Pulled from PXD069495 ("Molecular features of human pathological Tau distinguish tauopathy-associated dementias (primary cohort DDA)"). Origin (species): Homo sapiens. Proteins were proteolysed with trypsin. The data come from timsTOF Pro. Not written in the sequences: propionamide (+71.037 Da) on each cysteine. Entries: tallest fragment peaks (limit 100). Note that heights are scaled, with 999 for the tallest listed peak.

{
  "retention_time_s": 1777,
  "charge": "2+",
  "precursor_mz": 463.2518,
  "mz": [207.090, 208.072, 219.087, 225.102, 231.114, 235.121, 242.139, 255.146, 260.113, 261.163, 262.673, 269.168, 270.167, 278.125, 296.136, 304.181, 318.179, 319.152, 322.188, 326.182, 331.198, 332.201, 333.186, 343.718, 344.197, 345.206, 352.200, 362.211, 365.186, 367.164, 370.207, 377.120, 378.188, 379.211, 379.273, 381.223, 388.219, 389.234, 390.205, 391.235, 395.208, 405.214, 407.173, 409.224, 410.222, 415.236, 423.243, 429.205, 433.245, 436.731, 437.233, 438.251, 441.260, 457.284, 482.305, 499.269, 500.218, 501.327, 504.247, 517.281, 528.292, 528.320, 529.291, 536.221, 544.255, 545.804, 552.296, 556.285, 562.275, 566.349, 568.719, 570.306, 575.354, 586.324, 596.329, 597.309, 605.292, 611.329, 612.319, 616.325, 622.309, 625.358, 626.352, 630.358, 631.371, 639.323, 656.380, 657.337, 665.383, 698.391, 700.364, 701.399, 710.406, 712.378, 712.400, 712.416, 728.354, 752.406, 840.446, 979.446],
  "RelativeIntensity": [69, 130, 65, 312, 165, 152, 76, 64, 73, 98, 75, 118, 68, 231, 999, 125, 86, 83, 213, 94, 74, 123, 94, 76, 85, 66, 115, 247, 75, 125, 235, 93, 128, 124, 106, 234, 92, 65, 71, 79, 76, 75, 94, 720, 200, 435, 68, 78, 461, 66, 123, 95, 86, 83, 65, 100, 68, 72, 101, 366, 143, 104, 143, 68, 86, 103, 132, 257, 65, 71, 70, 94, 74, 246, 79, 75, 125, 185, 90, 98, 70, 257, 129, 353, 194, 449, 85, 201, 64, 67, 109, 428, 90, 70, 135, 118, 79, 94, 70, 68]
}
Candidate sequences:
1) SHAIFTIH | 98%
Modifications: none
Formula: C43H64N12O11
Precursor mass error: +7.9 ppm
Share of listed intensity explained: 44%
Cleavages seen: 5 of 7
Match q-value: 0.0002
Neutral mass: 924.489 Da
Cleavage: one end was not made by the enzyme
Assigned peaks: 207.090 is b2-H2O, 225.102 is b2, 278.125 is b3-H2O, 296.136 is b3, 322.188 is int HAI, 344.197 is int IFT-H2O, 352.200 is y3-H2O, 362.211 is int IFT, 370.207 is y3, 381.223 is a4, 409.224 is b4, 433.245 is int AIFT, 499.269 is y4-H2O, 517.281 is y4, 528.292 is a5, 556.285 is b5, 630.358 is y5, 639.323 is b6-H2O, 657.337 is b6, 701.399 is y6, 752.406 is b7-H2O